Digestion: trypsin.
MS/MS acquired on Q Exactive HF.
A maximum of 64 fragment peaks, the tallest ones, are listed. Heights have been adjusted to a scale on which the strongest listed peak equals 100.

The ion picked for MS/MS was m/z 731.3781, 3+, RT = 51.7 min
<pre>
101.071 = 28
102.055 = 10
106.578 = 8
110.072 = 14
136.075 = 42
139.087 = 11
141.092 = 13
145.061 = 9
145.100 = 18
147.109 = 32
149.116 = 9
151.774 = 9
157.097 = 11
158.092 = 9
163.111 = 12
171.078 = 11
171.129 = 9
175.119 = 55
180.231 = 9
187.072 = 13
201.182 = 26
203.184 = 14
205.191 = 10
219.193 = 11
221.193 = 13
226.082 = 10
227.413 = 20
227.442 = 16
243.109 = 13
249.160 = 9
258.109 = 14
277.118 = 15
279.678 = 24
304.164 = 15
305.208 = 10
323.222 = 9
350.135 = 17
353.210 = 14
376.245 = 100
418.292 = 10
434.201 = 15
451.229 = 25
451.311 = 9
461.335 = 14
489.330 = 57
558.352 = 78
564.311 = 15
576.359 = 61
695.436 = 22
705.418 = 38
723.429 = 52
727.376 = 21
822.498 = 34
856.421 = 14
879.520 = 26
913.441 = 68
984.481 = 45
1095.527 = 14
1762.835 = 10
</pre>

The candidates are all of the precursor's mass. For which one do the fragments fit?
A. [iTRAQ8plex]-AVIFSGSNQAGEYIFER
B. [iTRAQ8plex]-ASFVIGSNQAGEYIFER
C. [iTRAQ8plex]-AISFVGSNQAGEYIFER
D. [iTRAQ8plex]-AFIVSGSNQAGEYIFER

The peptide is [iTRAQ8plex]-AISFVGSNQAGEYIFER (C).

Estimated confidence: very strong, 99%
Identified fragments:
ion	m/z
y1	175.119
y2	304.164
y3	451.229
y4	564.311
y5	727.376
y6	856.421
y7	913.441
y8	984.481
b1	376.245
b2	489.330
b3	576.359
b4	723.429
b5	822.498
b6	879.520
y1-17	158.092
y3-17	434.201
y9-17	1095.527
b3-18	558.352
b4-18	705.418
a2	461.335
a4	695.436
internal GS	145.061
internal VG	157.097
internal GE	187.072
internal NQ	243.109
internal AGE	258.109
internal FE	277.118
internal GEY	350.135
imm(Q)	101.071
imm(E)	102.055
imm(Y)	136.075